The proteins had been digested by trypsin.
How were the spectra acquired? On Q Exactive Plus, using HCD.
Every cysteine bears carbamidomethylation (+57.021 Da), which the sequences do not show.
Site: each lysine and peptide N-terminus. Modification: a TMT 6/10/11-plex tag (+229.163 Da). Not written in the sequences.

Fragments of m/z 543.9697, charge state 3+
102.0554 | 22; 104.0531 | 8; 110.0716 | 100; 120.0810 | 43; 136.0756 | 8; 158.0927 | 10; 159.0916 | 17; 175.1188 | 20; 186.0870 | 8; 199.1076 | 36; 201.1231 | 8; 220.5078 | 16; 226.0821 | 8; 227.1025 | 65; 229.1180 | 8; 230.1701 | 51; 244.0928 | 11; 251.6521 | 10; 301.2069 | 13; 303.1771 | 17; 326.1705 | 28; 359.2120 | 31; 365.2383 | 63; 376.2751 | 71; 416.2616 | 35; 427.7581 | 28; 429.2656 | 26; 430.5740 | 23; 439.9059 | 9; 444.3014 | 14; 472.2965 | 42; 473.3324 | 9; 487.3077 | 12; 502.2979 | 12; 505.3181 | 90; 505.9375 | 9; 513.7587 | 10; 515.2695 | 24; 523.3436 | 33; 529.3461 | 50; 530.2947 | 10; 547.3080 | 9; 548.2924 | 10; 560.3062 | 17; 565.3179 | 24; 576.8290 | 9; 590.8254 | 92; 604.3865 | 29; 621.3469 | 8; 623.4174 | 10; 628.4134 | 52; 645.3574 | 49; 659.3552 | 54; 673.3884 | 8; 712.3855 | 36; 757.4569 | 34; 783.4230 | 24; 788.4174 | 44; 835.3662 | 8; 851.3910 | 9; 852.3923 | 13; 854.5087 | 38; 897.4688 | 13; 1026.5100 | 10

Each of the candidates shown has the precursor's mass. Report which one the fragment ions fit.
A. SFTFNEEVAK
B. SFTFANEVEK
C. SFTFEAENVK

Choice B (SFTFANEVEK). b and y ions that find a matching peak: 3 for A, 8 for B and 3 for C.

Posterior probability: 0.99
Ion assignments: y(2) 505.3181 | y(1) 376.2751 | intact tag 230.1701 | imm. F 120.0810 | b(4) 712.3855 | y(3) 604.3865 | b(3) 565.3179 | b(5) 783.4230 | imm. E 102.0554 | b(6) 897.4688 | y(2)-H2O 487.3077 | b(7) 1026.5100 | b(3)-H2O 547.3080